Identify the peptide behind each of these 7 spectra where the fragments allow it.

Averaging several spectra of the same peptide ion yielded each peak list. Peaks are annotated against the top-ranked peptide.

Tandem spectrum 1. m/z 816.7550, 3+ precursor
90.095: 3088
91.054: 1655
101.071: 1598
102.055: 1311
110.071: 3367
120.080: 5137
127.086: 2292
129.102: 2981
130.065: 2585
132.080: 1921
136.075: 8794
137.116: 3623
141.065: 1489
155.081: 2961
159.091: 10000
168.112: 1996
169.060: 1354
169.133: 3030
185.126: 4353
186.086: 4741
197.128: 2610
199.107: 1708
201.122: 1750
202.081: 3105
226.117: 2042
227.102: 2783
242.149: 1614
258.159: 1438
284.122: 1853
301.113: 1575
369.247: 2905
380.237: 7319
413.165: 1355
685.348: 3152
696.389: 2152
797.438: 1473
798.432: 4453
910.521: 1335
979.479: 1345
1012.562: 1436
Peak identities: {"185.126": "y1", "369.247": "y3", "685.348": "y6", "798.432": "y7", "1012.562": "y9", "186.086": "b2", "169.060": "b2-NH3", "301.113": "int(NDA)", "110.071": "Imm-H", "136.075": "Imm-Y"}
Sequences that fit:
  ANYSNPPAHGASVVATILSNDALR(+10), 0.90

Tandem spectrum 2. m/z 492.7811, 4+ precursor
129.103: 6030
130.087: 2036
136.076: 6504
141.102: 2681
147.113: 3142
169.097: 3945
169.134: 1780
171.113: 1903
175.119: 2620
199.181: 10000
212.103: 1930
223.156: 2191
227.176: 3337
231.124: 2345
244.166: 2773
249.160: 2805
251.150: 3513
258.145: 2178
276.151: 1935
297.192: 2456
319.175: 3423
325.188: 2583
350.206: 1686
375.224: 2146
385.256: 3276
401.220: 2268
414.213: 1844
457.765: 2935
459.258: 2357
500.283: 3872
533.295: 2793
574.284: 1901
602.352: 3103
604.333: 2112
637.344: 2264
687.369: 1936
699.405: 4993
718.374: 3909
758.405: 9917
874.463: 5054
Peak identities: {"147.113": "y1", "375.224": "y3", "602.352": "y6", "699.405": "y7", "350.206": "y7++", "457.765": "b8++", "130.087": "y1-NH3", "258.145": "y2-H2O", "129.103": "a1", "212.103": "int(PGG)", "325.188": "int(PGGI)"}
Sequences that fit:
  K(fo)HQKPVPALNQPGGIVEK, 0.45
  (fo)-KHQKPVPALNQPGGIVEK, 0.25
  KHQK(fo)PVPALNQPGGIVEK, 0.20

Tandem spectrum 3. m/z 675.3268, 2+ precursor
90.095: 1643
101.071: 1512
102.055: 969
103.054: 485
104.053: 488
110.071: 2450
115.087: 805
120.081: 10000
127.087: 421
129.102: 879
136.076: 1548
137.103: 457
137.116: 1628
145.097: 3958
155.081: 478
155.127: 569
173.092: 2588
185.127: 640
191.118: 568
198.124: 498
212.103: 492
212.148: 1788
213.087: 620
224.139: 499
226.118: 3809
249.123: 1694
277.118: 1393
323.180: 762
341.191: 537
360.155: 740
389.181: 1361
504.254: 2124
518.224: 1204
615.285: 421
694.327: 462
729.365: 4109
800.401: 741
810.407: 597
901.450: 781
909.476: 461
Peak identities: {"155.127": "y1", "212.148": "y2", "341.191": "y3", "504.254": "y4", "729.365": "y6", "800.401": "y7", "901.450": "y8", "173.092": "b2", "137.116": "y1-H2O", "323.180": "y3-H2O", "615.285": "y5-NH3", "155.081": "b2-H2O", "145.097": "a2", "198.124": "int(PQ-CO)", "226.118": "int(PQ)", "249.123": "int(FE-CO)", "277.118": "int(FE)", "389.181": "int(PQY)", "518.224": "int(PQYE)", "101.071": "Imm-Q", "102.055": "Imm-E", "120.081": "Imm-F", "136.076": "Imm-Y"}
Sequences that fit:
  TAFETAPQYEGK(+8), 0.99

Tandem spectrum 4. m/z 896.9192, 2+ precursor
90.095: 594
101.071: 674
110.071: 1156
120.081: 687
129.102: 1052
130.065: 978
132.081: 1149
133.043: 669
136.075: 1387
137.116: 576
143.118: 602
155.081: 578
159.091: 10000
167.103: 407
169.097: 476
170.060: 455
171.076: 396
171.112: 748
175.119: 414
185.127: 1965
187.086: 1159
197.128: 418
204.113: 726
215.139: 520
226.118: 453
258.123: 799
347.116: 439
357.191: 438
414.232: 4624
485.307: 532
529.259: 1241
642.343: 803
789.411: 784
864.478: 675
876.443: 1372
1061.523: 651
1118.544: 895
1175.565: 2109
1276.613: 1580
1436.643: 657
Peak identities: {"185.127": "y1", "414.232": "y4", "529.259": "y5", "642.343": "y6", "789.411": "y7", "876.443": "y8", "1061.523": "y10", "1118.544": "y11", "1175.565": "y12", "1276.613": "y13", "1436.643": "y14", "171.112": "b2", "357.191": "b3", "143.118": "a2", "258.123": "int(AW)", "347.116": "int(WC(cam))", "101.071": "Imm-Q", "120.081": "Imm-F", "133.043": "Imm-C(cam)", "159.091": "Imm-W"}
Sequences that fit:
  VAWC(cam)TGGGQSFIDSAAR(+10), 0.99

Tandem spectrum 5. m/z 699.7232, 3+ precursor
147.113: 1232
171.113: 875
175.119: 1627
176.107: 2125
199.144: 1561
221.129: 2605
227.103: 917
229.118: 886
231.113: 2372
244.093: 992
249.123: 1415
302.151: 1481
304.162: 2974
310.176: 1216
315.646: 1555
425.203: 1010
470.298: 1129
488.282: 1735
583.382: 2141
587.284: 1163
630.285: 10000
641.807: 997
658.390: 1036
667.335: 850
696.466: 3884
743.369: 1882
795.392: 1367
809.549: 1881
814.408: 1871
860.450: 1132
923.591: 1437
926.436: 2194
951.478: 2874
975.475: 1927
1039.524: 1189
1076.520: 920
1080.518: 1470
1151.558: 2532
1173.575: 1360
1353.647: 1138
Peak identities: {"147.113": "y1", "488.282": "y5", "658.390": "y7", "860.450": "y9", "975.475": "y10", "1076.520": "y11", "1173.575": "y12"}
Sequences that fit:
  GTK(pam)ILLINPTDSDAVGNAVK, 0.90

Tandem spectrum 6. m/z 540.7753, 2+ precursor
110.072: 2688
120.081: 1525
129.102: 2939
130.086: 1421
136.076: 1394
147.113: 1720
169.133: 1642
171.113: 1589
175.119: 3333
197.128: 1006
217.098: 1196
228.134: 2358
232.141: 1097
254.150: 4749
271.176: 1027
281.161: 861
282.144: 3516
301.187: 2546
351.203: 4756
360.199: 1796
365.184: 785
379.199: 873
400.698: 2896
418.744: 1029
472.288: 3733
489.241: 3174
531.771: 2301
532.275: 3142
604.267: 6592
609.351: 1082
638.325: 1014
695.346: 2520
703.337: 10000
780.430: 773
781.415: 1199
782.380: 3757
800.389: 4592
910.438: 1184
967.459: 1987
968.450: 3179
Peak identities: {"175.119": "y1", "638.325": "y6", "695.346": "y7", "782.380": "y8", "910.438": "y10", "967.459": "y11", "171.113": "b2", "228.134": "b3", "281.161": "b4-H2O", "531.771": "precursor-H2O++", "136.076": "Imm-Y"}
Sequences that fit:
  LGGASGGYTAAR, 0.99

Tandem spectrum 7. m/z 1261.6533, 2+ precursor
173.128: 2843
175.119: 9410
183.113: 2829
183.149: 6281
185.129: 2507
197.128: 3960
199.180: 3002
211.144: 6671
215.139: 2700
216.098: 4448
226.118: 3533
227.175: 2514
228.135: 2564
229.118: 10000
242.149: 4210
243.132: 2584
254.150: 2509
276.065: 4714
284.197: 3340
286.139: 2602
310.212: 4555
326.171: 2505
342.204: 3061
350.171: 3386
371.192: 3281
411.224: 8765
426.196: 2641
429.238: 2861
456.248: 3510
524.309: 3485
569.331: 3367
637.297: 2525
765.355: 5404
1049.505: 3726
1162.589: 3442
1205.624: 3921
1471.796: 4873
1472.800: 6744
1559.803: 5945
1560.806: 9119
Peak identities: {"637.297": "y6", "765.355": "y8", "1049.505": "y11", "1162.589": "y12", "1471.796": "y15", "229.118": "b2", "342.204": "b3", "429.238": "b4", "411.224": "b4-H2O", "524.309": "b5-H2O", "242.149": "int(LGA)", "310.212": "int(PLV)", "1472.800": "y15 M+1"}
Sequences that fit:
  DLLSLSQMYPLVLGNLGAGNSTMK, 0.90

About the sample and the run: Source organism: Escherichia coli. Ions fragmented via HCD.